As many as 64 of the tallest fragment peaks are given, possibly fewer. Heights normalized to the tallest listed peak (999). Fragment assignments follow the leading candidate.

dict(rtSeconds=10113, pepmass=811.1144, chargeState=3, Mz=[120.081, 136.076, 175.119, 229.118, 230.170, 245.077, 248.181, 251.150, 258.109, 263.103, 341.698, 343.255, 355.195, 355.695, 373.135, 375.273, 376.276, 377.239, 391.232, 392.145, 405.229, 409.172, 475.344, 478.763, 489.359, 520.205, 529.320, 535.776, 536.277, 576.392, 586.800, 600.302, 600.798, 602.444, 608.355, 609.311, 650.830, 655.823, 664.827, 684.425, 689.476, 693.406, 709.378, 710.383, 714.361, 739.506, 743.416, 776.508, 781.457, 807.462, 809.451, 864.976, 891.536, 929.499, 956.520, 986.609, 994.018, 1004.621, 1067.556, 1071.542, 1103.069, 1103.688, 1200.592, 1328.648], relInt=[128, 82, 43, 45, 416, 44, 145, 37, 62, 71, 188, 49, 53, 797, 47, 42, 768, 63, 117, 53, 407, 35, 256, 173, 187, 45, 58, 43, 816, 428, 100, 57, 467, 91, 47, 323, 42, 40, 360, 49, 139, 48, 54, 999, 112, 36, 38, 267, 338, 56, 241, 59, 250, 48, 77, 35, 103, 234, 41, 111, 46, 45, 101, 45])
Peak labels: 376.276 = y1; 475.344 = y2; 576.392 = y3; 689.476 = y4; 776.508 = y5; 891.536 = y6; 1004.621 = y7; 1103.688 = y8; 377.239 = b1; 710.383 = b4; 355.695 = b4(2+); 809.451 = b5; 405.229 = b5(2+); 956.520 = b6; 478.763 = b6(2+); 1071.542 = b7; 536.277 = b7(2+); 1200.592 = b8; 600.798 = b8(2+); 1328.648 = b9; 664.827 = b9(2+); 714.361 = b10(2+); 986.609 = y7-18; 655.823 = b9-18(2+); 781.457 = a5; 229.118 = ID internal; 245.077 = DE internal; 258.109 = EQ internal; 263.103 = FD internal; 373.135 = DEQ internal; 392.145 = FDE internal; 520.205 = FDEQ internal; 120.081 = imm. F; 230.170 = cleaved tag
Leading candidate: (tmt)-FVD(-h2o)HVFDEQVIDSLTVK(tmt)
Confidence: 85%
Also possible: none in contention
Elemental formula: C107[13C]8H177N23[15N]2O32; Theoretical neutral mass: 2430.3201 Da; Precursor error: +0.5 ppm; Bond coverage: 14 of 16; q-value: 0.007; From protein: Dolichyl-diphosphooligosaccharide--protein glycosyltransferase subunit 1 (RPN1, P04843); Location: 355-371; Order taken from the database: V2-H4

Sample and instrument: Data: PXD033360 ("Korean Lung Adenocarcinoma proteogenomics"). Sample organism: Homo sapiens. Conditions of this sample: material: lung tissue; clinical group: never-smoker lung adenocarcinoma without EGFR or ALK alteration; extract: tryptic peptides, high-pH reversed-phase fraction, global proteome; fraction: 19. Digestion protease: trypsin. Acquisition: HCD on Q Exactive.